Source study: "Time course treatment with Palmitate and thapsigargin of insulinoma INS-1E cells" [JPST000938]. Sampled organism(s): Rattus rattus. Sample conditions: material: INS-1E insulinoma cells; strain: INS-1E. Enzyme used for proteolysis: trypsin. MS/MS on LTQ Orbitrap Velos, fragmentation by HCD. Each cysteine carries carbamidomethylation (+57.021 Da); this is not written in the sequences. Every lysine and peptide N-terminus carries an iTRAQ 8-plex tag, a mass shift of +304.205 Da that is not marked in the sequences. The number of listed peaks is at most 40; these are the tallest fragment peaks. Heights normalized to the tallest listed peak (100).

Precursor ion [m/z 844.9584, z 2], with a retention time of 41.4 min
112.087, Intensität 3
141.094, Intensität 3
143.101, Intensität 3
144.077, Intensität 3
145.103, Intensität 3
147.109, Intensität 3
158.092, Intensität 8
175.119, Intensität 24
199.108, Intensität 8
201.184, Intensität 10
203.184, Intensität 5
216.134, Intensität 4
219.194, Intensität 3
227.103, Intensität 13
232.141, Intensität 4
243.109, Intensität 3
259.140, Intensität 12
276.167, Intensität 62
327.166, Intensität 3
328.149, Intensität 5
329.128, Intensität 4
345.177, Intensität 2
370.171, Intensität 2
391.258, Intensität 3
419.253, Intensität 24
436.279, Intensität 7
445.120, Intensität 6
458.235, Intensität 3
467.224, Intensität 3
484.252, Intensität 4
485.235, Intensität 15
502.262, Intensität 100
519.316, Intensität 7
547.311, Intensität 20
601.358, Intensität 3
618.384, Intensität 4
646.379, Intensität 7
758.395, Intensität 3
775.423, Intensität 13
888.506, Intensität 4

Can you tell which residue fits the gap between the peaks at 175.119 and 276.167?
The peaks are 101.048 apart, matching threonine (T) with residue mass 101.048.

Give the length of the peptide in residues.
The peptide has 12 residues.

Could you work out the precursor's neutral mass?
Using (m/z − 1.00728) × 2, the mass is 1687.902 Da.

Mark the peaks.
175.119 = y1; 276.167 = y2; 502.262 = y4; 419.253 = b1; 547.311 = b2; 646.379 = b3; 775.423 = b4; 888.506 = b5; 158.092 = y1-NH3; 259.140 = y2-NH3; 484.252 = y4-H2O; 485.235 = y4-NH3; 758.395 = b4-NH3; 391.258 = a1; 519.316 = a2; 618.384 = a3; 199.108 = PE-CO internal; 227.103 = PE internal; 328.149 = PET internal; 112.087 = immonium R-NH3

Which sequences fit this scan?
* NQVELIADPETR | very high